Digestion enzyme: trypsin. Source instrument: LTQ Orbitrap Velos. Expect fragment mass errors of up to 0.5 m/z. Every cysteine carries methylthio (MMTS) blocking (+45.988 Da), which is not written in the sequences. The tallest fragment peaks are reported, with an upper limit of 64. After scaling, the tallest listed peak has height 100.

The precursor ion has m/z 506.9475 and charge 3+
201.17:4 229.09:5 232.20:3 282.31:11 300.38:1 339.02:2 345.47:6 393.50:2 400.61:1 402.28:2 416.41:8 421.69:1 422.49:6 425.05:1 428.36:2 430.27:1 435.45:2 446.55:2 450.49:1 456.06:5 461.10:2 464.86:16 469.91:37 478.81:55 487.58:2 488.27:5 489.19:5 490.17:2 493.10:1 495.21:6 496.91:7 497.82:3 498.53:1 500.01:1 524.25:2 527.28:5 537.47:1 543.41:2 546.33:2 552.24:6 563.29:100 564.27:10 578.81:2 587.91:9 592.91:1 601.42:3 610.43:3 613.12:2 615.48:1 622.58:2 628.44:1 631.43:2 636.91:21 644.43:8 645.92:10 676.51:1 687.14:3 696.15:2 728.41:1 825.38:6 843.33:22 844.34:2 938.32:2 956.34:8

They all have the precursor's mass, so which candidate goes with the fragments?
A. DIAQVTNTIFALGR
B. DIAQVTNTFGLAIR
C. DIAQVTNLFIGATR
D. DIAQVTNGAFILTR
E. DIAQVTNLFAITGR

Answer: A, DIAQVTNTIFALGR. Number of matched b and y ions: 19 for A, 13 for B, 10 for C, 10 for D and 11 for E.

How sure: high
Annotated peaks: 201.17: a2, 229.09: b2, 232.20: y2, 282.31: y5(2+) or b3-18, 416.41: y4, 428.36: b4, 469.91: b9-18(2+), 478.81: b9(2+), 496.91: y9(2+), 527.28: b5, 543.41: b10-18(2+), 552.24: b10(2+), 563.29: y5, 564.27: y5 13C, 587.91: b11(2+), 636.91: y12-18(2+), 644.43: b12(2+), 645.92: y12(2+), 825.38: b8-18, 843.33: b8, 844.34: b8 13C, 956.34: b9